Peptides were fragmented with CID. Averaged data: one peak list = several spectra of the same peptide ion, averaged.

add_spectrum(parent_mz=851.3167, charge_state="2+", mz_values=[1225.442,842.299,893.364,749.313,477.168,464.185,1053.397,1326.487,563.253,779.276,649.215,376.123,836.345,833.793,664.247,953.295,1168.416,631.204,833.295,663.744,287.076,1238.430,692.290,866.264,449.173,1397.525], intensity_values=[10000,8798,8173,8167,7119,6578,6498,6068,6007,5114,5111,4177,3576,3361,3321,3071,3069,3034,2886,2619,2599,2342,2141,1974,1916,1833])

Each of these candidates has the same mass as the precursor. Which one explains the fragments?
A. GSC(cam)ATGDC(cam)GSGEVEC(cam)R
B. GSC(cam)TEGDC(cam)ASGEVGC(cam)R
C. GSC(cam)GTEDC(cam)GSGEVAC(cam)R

Choose A, GSC(cam)ATGDC(cam)GSGEVEC(cam)R. Matched ions (b and y): 19 for A, 2 for B and 2 for C.

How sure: near certain
Fragment ions: b3-H2O at 287.076 | b4 at 376.123 | a5 at 449.173 | y3 at 464.185 | b5 at 477.168 | y4 at 563.253 | b7-H2O at 631.204 | b7 at 649.215 | y12(2+) at 663.744 | y12(2+)+i at 664.247 | y5 at 692.290 | y6 at 749.313 | y14(2+) at 779.276 | y7 at 836.345 | prec-H2O(2+) at 842.299 | b9 at 866.264 | y8 at 893.364 | b10 at 953.295 | y9 at 1053.397 | y10 at 1168.416 | y11 at 1225.442 | b13 at 1238.430 | y12 at 1326.487 | y13 at 1397.525